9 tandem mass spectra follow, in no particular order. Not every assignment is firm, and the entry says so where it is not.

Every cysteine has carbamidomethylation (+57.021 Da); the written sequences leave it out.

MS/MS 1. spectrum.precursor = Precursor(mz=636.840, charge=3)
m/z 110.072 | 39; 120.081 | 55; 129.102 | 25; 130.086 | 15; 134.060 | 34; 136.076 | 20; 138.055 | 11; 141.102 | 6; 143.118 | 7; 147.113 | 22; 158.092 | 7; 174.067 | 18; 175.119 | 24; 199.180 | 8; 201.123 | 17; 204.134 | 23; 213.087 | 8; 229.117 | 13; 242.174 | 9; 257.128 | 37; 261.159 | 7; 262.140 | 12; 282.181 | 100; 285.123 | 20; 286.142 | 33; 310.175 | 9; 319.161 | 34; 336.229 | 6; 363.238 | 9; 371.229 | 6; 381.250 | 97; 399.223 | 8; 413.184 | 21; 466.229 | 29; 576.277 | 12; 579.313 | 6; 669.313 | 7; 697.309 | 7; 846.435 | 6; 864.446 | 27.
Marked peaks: nothing assigned
Suggested sequence: unknown
Precursor neutral mass: 1907.498 Da

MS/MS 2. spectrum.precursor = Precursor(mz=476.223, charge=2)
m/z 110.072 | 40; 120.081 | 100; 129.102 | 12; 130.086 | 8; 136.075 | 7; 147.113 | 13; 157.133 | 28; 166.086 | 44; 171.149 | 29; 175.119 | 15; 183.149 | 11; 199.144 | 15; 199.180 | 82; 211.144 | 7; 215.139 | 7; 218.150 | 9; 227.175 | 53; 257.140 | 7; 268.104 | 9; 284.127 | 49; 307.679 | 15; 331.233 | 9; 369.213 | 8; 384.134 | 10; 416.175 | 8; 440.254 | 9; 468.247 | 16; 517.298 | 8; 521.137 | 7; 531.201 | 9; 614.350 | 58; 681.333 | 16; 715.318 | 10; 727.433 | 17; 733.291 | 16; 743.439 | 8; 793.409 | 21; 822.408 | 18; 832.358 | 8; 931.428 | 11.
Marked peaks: nothing assigned
Suggested sequence: none found
Precursor neutral mass: 950.431 Da

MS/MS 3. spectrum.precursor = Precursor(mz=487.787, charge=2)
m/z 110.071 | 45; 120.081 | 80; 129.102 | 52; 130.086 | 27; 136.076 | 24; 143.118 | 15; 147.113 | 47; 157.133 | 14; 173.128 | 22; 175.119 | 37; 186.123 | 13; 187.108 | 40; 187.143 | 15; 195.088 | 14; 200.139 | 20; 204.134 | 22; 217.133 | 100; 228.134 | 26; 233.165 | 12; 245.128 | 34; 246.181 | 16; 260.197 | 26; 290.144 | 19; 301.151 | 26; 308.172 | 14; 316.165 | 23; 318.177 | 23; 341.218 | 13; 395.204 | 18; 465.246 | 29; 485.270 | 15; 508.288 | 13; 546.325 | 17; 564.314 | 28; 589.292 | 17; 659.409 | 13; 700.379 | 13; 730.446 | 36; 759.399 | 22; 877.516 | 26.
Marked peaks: nothing assigned
Suggested sequence: unidentified
Precursor neutral mass: 973.559 Da

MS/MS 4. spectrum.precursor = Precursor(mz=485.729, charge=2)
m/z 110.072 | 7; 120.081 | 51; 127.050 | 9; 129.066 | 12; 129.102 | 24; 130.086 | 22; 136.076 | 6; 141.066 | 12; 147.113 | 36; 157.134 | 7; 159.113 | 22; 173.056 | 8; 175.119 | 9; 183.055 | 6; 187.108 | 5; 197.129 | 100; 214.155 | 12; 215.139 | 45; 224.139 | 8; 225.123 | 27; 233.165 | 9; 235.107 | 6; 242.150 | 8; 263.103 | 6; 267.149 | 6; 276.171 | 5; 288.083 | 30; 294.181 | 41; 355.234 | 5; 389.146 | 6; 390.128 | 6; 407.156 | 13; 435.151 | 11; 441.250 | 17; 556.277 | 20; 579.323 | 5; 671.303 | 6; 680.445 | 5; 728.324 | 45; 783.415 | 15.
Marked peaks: nothing assigned
Suggested sequence: no confident match
Precursor neutral mass: 969.443 Da

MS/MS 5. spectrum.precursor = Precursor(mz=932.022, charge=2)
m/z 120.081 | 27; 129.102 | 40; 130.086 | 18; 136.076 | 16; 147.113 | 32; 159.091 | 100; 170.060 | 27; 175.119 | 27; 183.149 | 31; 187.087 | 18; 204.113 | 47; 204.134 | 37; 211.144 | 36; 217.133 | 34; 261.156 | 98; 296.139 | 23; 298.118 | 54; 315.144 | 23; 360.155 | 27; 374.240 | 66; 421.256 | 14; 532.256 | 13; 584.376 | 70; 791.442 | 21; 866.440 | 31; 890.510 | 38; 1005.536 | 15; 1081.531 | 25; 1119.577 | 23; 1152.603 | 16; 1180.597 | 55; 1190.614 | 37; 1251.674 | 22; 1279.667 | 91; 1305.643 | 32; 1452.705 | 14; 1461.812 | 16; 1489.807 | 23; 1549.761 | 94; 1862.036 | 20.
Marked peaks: y(1) 147.113, y(2) 261.156, y(3) 374.240, y(5) 584.376, b(11) 1279.667, b(13) 1489.807, y(1)-H2O 129.102, y(1)-NH3 130.086, a(11) 1251.674, a(13) 1461.812
Suggested sequence: MNSCVKIVHPIPLLNK - 40%; alternatively YRPLAVRNLRESGFGK - 20%; alternatively anything else - 40%
The fragments do not clearly separate these candidates.
Precursor neutral mass: 1862.029 Da

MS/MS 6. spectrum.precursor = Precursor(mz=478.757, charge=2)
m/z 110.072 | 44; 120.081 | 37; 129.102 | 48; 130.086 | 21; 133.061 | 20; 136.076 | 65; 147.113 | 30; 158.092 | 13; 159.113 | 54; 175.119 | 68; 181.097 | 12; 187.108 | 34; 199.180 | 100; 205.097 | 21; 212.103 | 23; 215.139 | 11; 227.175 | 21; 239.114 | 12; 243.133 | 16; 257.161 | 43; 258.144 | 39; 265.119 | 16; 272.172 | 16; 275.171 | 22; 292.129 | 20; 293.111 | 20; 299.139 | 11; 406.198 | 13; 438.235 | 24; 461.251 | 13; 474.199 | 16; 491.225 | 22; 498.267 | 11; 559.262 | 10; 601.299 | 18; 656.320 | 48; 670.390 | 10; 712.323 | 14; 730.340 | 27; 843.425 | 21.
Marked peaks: y(1) 147.113, y(2) 275.171, y(3) 438.235, y(4) 601.299, y(5) 730.340, y(6) 843.425, b(2) 227.175, y(1)-H2O 129.102, y(1)-NH3 130.086, y(2)-H2O 257.161, y(2)-NH3 258.144, a(2) 199.180, internal-LEY 406.198, Y immonium 136.076
Suggested sequence: ILEYYQK - 98%
Explained intensity: 45%
Precursor neutral mass: 955.499 Da

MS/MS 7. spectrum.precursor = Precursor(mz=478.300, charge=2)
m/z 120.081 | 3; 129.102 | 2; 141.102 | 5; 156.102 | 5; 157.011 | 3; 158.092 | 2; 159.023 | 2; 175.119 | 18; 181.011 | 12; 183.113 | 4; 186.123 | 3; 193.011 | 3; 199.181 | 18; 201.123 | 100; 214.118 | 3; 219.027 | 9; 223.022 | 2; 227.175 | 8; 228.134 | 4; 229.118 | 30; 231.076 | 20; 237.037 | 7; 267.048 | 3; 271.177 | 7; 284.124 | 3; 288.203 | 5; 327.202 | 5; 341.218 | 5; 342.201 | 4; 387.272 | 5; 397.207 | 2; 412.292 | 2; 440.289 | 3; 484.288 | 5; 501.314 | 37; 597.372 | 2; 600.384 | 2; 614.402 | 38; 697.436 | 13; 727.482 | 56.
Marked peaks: y(1) 175.119, y(2) 288.203, y(3) 387.272, y(4) 501.314, y(5) 614.402, y(6) 727.482, b(2) 229.118, b(3) 342.201, y(1)-NH3 158.092, y(2)-NH3 271.177, y(4)-NH3 484.288, y(5)-NH3 597.372, a(2) 201.123, internal-NV-CO 186.123, internal-IL-CO 199.181, internal-NV 214.118, internal-IL 227.175, internal-IN 228.134, internal-INV 327.202, internal-LIN 341.218, internal-LINV 440.289
Suggested sequence: DILINVLR - 95%
Explained intensity: 78%
Precursor neutral mass: 954.585 Da

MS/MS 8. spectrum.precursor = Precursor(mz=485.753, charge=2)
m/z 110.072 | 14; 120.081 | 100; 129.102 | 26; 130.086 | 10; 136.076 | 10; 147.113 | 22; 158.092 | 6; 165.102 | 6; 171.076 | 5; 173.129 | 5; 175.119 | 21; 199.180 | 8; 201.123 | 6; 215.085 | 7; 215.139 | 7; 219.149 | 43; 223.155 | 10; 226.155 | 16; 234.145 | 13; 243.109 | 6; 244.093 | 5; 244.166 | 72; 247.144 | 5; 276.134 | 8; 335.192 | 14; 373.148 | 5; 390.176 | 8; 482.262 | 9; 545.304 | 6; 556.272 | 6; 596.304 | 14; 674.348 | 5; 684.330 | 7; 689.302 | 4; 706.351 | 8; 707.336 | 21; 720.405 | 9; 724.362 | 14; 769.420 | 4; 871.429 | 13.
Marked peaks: y(1) 147.113, y(2) 234.145, y(3) 335.192, y(4) 482.262, y(5) 596.304, y(6) 724.362, y(7) 871.429, b(2) 247.144, y(1)-H2O 129.102, y(1)-NH3 130.086, y(6)-H2O 706.351, y(6)-NH3 707.336, a(2) 219.149, internal-QN 243.109, internal-FQ 276.134, internal-FQN 390.176, F immonium 120.081
Suggested sequence: VFQNFTSK - 99%
Explained intensity: 58%
From protein: Uncharacterized protein LOC126912247 (LOC126912247, A0A9R0E6N8)
Precursor neutral mass: 969.491 Da

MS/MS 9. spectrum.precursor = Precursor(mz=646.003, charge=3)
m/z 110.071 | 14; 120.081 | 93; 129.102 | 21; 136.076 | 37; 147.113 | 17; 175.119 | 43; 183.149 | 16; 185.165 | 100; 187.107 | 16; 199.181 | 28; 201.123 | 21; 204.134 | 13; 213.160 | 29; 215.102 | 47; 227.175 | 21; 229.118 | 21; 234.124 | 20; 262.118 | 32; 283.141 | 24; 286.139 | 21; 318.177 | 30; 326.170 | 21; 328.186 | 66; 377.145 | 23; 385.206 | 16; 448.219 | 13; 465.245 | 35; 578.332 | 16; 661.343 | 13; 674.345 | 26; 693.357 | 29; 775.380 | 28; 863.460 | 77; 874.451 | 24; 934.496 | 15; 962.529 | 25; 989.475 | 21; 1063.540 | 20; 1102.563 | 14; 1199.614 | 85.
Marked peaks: nothing assigned
Suggested sequence: unknown
Precursor neutral mass: 1934.987 Da

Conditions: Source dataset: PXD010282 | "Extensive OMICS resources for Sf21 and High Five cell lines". The study's record names Spodoptera frugiperda and Trichoplusia ni. Digestion of the proteins employed trypsin. The software merged each recognised isotope cluster into one peak at charge 1.